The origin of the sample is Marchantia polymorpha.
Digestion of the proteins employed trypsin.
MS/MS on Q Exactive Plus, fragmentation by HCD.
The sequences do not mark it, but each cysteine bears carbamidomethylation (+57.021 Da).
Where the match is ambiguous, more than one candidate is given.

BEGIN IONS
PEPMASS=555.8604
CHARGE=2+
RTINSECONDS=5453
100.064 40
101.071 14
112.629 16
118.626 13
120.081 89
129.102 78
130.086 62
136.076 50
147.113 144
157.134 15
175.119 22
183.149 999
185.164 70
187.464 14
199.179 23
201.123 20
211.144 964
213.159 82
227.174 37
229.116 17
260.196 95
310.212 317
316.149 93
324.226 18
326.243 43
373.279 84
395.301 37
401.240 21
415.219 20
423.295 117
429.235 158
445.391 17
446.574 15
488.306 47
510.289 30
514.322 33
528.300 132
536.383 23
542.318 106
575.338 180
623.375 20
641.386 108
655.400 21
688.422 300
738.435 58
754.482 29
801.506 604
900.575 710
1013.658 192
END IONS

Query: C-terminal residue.
K, lysine.

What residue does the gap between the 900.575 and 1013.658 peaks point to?
That is a gap of 113.083, so it matches leucine or isoleucine (L/I) (residue mass 113.084).

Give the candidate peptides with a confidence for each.
PLVLISDILK
Assignment confidence: 0.99

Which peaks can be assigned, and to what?
m/z 129.10: y1-H2O+
m/z 130.09: y1-NH3+
m/z 147.11: y1+
m/z 183.15: a2+
m/z 185.16: internal-LV-CO
m/z 199.18: internal-LI-CO
m/z 201.12: internal-IS
m/z 211.14: b2+
m/z 213.16: internal-LV
m/z 227.17: internal-LI
m/z 229.12: internal-DI
m/z 260.20: y2+
m/z 310.21: b3+
m/z 316.15: internal-ISD
m/z 326.24: internal-LVL
m/z 373.28: y3+
m/z 395.30: a4+
m/z 423.30: b4+
m/z 429.24: internal-LISD
m/z 488.31: y4+
m/z 536.38: b5+
m/z 575.34: y5+
m/z 688.42: y6+
m/z 738.44: b7+
m/z 801.51: y7+
m/z 900.58: y8+
m/z 1013.66: y9+